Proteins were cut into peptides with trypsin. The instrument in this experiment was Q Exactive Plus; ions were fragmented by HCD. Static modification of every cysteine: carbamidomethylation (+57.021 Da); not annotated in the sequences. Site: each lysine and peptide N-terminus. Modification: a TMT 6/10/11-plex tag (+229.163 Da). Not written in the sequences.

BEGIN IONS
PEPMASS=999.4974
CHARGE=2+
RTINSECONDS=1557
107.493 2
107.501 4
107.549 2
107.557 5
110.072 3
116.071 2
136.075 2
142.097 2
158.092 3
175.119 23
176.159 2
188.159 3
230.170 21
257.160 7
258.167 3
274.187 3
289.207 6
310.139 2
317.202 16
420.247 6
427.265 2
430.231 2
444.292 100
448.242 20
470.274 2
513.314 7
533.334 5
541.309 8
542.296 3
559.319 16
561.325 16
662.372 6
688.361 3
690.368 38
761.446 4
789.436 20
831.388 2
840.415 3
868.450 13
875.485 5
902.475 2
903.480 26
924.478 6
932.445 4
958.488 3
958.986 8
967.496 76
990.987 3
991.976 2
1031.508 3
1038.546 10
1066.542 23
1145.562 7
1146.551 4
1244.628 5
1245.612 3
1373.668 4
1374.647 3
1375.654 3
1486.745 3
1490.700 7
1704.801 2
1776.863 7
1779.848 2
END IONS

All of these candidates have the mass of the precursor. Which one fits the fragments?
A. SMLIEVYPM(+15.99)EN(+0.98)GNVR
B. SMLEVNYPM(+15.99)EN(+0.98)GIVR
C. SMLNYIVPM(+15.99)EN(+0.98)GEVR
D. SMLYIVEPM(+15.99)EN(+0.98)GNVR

B
Matched fragment ions of the b and y series: 5 for A, 13 for B, 5 for C and 5 for D.

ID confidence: fairly high
Also possible: SMLEVNYP(+15.99)MEN(+0.98)GIVR (very low)
Annotated peaks, assuming the first: y4 (444.292), prec-CH4SO^2 (967.496), b4 (690.368), b6 (903.480), y1 (175.119), b7 (1066.542), tag ion (230.170), b5 (789.436), b2 (448.242), b1 (317.202), b3 (561.325), y5 (559.319), y8-CH4SO (868.450), a7 (1038.546), y2-NH3 (257.160), b11-CH4SO (1490.700), y10-CH4SO (1145.562), a1 (289.207), a2 (420.247), a4 (662.372), a3 (533.334), a6 (875.485), y11-CH4SO (1244.628), y12-CH4SO (1373.668), y8 (932.445), a5 (761.446), y9-CH4SO (1031.508), y1-NH3 (158.092), prec-NH3^2 (990.987), y5-NH3 (542.296), y13-CH4SO (1486.745), y6 (688.361), y2 (274.187), imm(Y) (136.075), y4-NH3 (427.265), b2-H2O (430.231)